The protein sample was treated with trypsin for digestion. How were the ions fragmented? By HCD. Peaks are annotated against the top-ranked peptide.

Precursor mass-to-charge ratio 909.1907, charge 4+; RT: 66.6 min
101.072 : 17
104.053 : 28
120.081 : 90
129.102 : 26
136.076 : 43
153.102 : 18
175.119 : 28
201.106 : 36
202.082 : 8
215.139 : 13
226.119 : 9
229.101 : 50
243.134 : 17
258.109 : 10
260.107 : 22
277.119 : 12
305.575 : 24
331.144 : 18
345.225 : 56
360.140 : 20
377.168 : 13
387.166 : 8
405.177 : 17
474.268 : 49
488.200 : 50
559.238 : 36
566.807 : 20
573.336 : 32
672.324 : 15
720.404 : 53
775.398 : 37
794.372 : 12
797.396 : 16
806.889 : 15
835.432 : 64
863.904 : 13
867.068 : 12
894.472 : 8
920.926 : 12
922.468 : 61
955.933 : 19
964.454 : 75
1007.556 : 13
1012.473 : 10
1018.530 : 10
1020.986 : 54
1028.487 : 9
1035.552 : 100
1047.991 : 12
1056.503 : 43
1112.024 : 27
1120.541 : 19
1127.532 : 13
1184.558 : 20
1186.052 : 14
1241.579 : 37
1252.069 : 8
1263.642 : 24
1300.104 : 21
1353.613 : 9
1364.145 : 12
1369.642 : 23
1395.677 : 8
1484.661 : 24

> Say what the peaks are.
101.072  immonium Q
104.053  immonium M
120.081  immonium F
136.076  immonium Y
175.119  y1
201.106  internal-PM-CO
202.082  internal-SN
215.139  internal-IE-CO
229.101  internal-PM
243.134  internal-IE
258.109  internal-EQ
260.107  internal-MQ
277.119  internal-EF
331.144  internal-MQA
345.225  y3
360.140  internal-PMM
387.166  internal-FEQ-H2O
405.177  internal-FEQ
474.268  y4
488.200  internal-PMMQ
559.238  internal-PMMQA
566.807  b9^2+
573.336  y5
672.324  internal-PMMQAI
720.404  y6
775.398  b6
797.396  b13^2+
806.889  y14^2+
835.432  y7
863.904  y15^2+
867.068  y23^3+
894.472  a7
920.926  y16^2+
922.468  b7
955.933  y17-NH3^2+
1007.556  a8
1012.473  y18-NH3^2+
1018.530  b8-NH3
1020.986  y18^2+
1035.552  b8
1047.991  y19-NH3^2+
1056.503  y19^2+
1112.024  y20-NH3^2+
1120.541  y20^2+
1127.532  y9
1184.558  y10
1186.052  y21^2+
1241.579  y11
1263.642  b10
1300.104  y23^2+
1369.642  y12
1484.661  y13

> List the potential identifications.
KIEFEQFLPMMQAISNNKDQGGYEDFVEGLR
Posterior probability: 0.99

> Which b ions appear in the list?
b6, b7, b8, b9, b10 and b13.

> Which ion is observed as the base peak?
It is b8 at m/z 1035.552: the first 8 residues (KIEFEQFL), charge 1+.